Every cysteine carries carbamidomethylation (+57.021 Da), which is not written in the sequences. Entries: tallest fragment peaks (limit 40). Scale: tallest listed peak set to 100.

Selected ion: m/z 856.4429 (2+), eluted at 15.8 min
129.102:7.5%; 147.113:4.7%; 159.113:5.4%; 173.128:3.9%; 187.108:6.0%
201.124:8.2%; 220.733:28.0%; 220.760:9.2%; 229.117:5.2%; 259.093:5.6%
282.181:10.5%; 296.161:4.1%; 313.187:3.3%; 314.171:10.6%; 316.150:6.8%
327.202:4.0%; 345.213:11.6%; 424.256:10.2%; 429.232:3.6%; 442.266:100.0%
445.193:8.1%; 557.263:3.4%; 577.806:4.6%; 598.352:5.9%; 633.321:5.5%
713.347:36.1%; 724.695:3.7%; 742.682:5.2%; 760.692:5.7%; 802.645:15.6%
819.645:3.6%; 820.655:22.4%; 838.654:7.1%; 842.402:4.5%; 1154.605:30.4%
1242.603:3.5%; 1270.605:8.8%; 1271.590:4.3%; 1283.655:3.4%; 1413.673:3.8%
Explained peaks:
ion	m/z
y(1)+ +K	147.113
y(3)+ +PT	345.213
y(4)+ +P	442.266
y(6)+ +GV	598.352
y(11)+	1154.605
y(11)++	577.806
y(12)+ +E	1283.655
b(2)+ +IS	201.124
b(4)+ +VE	429.232
b(12)+	1270.605
y(1)-H2O+	129.102
y(3)-H2O+	327.202
y(4)-H2O+	424.256
y(12)-H2O++	633.321
b(3)-H2O+	282.181
a(2)+	173.128
int SV-CO	159.113
int SV	187.108
int VE	229.117
int EE	259.093
int PPT	296.161
int PSK	313.187
int SVE	316.150
int SVEE	445.193
Suggested sequence: ISVEEPSKEDGVPPTK
Confidence in the match: fairly confident, 90%
Mods: none | Formula: C74H122N18O28 | Error: +2.1 ppm | Explained intensity: 62% | Cleavages seen: 7 of 15 | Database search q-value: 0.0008 | Species: Saccharomyces cerevisiae | Observed mass: 1710.871 Da

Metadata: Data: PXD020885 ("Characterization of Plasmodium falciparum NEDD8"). Biological source: Saccharomyces cerevisiae. Recorded for this sample: strain: BY4741; material: anti-HA immunoprecipitate of cell lysate; genotype: wild type; treatment: anti-HA immunoprecipitation; medium: YPD; extract: in-gel tryptic digest. Digest: trypsin. Note that the data were acquired on Q Exactive HF with HCD fragmentation.